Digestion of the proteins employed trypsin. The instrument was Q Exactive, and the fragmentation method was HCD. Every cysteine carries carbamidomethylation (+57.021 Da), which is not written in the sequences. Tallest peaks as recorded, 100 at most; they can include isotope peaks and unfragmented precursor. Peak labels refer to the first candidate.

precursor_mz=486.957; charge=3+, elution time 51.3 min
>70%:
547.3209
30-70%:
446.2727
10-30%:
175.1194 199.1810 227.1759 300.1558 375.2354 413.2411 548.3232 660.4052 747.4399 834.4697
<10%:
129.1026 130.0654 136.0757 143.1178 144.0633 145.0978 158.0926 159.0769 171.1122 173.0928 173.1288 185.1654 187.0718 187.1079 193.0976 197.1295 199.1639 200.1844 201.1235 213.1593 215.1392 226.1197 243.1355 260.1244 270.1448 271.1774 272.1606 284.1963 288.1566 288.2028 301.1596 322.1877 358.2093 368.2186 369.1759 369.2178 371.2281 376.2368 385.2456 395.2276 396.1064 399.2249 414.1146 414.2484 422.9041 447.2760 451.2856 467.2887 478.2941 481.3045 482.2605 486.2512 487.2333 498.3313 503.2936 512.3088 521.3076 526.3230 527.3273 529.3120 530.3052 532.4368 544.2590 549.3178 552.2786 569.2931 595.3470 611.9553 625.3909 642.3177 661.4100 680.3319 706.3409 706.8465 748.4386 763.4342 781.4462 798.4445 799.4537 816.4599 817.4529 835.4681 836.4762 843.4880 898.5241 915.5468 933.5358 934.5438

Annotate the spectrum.
| m/z | ion |
|---|---|
| 175.12 | y1 +R |
| 288.20 | y2 +L |
| 375.24 | y3 +S |
| 446.27 | y4 +A |
| 547.32 | y5 +T |
| 660.41 | y6 +I |
| 747.44 | y7 +S |
| 834.47 | y8 +S |
| 933.54 | y9 +V |
| 227.18 | b2 +LI |
| 284.20 | b3 +G |
| 413.24 | b4 +Q[+0.9840] |
| 526.32 | b5 +I |
| 625.39 | b6 +V |
| 158.09 | y1-NH3 |
| 271.18 | y2-NH3 |
| 358.21 | y3-NH3 |
| 529.31 | y5-H2O |
| 816.46 | y8-H2O |
| 395.23 | b4-H2O |
| 781.45 | b8-H2O |
| 199.18 | a2 |
| 385.25 | a4 |
| 498.33 | a5 |
| 143.12 | internal IG-CO |
| 145.10 | internal TA-CO |
| 159.08 | internal AS |
| 171.11 | internal IG |
| 173.09 | internal TA |
| 173.13 | internal SI-CO |
| 185.17 | internal IV-CO |
| 187.07 | internal GQ[+0.9840] |
| 187.11 | internal VS |
| 197.13 | internal IT-H2O |
| 201.12 | internal SI |
| 213.16 | internal IV |
| 215.14 | internal IT |
| 243.14 | internal Q[+0.9840]I |
| 260.12 | internal TAS |
| 270.14 | internal SSI-H2O |
| 272.16 | internal ASL |
| 288.16 | internal SSI |
| 300.16 | internal IGQ[+0.9840] |
| 399.22 | internal GQ[+0.9840]IV |
| 200.18 | a2+i |
| 301.16 | internal IGQ[+0.9840]+i |
| 376.24 | y3+i |
| 414.25 | b4+i |
| 447.28 | y4+i |
| 527.33 | b5+i |
| 548.32 | y5+i |
| 661.41 | y6+i |
| 748.44 | y7+i |
| 835.47 | y8+i |
| 836.48 | y8+2i |
| 934.54 | y9+i |

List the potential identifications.
LIGQ[+0.9840]IVSSITASLR - 0.99

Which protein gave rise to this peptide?
Tubulin alpha-1A chain (TUBA1A, Q71U36), residues 230 to 243; number of other genes with the same peptide: 2.